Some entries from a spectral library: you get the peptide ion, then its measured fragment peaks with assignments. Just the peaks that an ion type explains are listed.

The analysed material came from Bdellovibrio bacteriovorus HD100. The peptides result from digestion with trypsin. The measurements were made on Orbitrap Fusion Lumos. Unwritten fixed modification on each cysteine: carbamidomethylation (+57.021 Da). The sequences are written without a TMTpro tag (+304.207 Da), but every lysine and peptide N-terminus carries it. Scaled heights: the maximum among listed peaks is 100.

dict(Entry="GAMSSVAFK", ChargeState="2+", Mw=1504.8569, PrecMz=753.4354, peaks={305.214: (27, "tag ion"), 362.236: (27, "b1"), 405.277: (14, "a2"), 433.273: (47, "b2"), 451.319: (75, "y1"), 536.318: (9, "a3"), 564.313: (42, "b3"), 598.388: (76, "y2"), 623.347: (8, "a4"), 651.346: (38, "b4"), 669.425: (96, "y3"), 710.385: (13, "a5"), 720.366: (19, "b5-H2O"), 738.377: (66, "b5"), 744.431: (16, "precursor-H2O^2+"), 768.495: (24, "y4"), 809.450: (26, "a6"), 819.436: (25, "b6-H2O"), 837.444: (80, "b6"), 855.525: (28, "y5"), 908.482: (100, "b7"), 942.557: (30, "y6"), 1027.556: (13, "a8"), 1055.551: (51, "b8"), 1073.588: (22, "y7"), 1144.637: (12, "y8")})
Probability correct: 99%

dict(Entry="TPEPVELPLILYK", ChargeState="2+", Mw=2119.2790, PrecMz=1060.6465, peaks={305.214: (13, "tag ion"), 326.171: (17, "int. EPV"), 378.267: (14, "a1"), 406.261: (100, "b1"), 437.313: (8, "int. LPLI"), 439.255: (17, "int. PVEL"), 451.321: (36, "y1"), 614.385: (40, "y2"), 632.358: (50, "b3"), 665.351: (12, "int. PEPVEL"), 727.468: (46, "y3"), 828.482: (12, "b5"), 840.554: (12, "y4"), 957.519: (40, "b6"), 1050.687: (95, "y6"), 1070.609: (38, "b7"), 1163.772: (13, "y7"), 1280.740: (15, "b9"), 1488.941: (16, "y10"), 1715.033: (21, "y12")})
Probability correct: 99%

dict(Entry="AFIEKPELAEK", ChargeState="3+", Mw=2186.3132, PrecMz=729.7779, peaks={305.214: (32, "tag ion"), 348.256: (13, "a1"), 376.251: (47, "b1"), 451.320: (37, "y1"), 523.320: (40, "b2"), 562.352: (9, "y2-H2O"), 580.362: (27, "y2"), 599.377: (48, "b5^2+"), 636.403: (28, "b3"), 651.398: (36, "y3"), 711.942: (19, "y7^2+"), 712.430: (32, "b7^2+"), 764.481: (20, "y4"), 765.440: (33, "b4"), 869.007: (9, "b10^2+"), 869.505: (17, "b10^2+ iso1"), 893.523: (10, "y5"), 906.540: (9, "y10^2+"), 990.577: (100, "y6"), 1197.745: (9, "b5")})
Probability correct: 99%

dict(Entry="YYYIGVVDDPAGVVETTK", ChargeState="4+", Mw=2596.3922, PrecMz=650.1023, peaks={136.075: (20, "imm. Y"), 226.118: (18, "int. PAG"), 229.118: (5, "int. VE"), 284.123: (5, "int. DPA"), 305.215: (10, "tag ion"), 325.186: (23, "int. PAGV"), 330.128: (6, "int. VDD"), 424.254: (8, "int. PAGVV"), 451.319: (59, "y1"), 468.278: (27, "b1"), 552.365: (34, "y2"), 631.340: (69, "b2"), 653.415: (36, "y3"), 764.446: (9, "y4-H2O"), 766.411: (14, "a3"), 782.455: (28, "y4"), 794.403: (100, "b3"), 881.525: (27, "y5"), 907.488: (20, "b4"), 964.509: (58, "b5"), 1037.616: (6, "y7"), 1063.578: (13, "b6"), 1392.693: (5, "b9")})
Probability correct: 99%

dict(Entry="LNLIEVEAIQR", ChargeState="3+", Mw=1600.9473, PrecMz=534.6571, peaks={175.118: (10, "y1"), 201.086: (6, "int. EA"), 201.123: (7, "int. EV-CO"), 229.119: (5, "int. EV"), 286.150: (9, "y2-NH3"), 300.154: (4, "int. VEA"), 303.176: (10, "y2"), 305.215: (4, "tag ion"), 358.158: (3, "int. EVE"), 399.236: (4, "y3-NH3"), 416.260: (10, "y3"), 418.299: (19, "b1"), 429.198: (3, "int. EVEA"), 487.297: (39, "y4"), 504.349: (5, "a2"), 532.342: (97, "b2"), 598.329: (6, "y5-H2O"), 616.340: (45, "y5"), 645.426: (100, "b3"), 715.409: (33, "y6"), 758.508: (16, "b4"), 826.442: (15, "y7-H2O"), 844.450: (65, "y7"), 887.554: (16, "b5"), 957.538: (6, "y8")})
Probability correct: 99%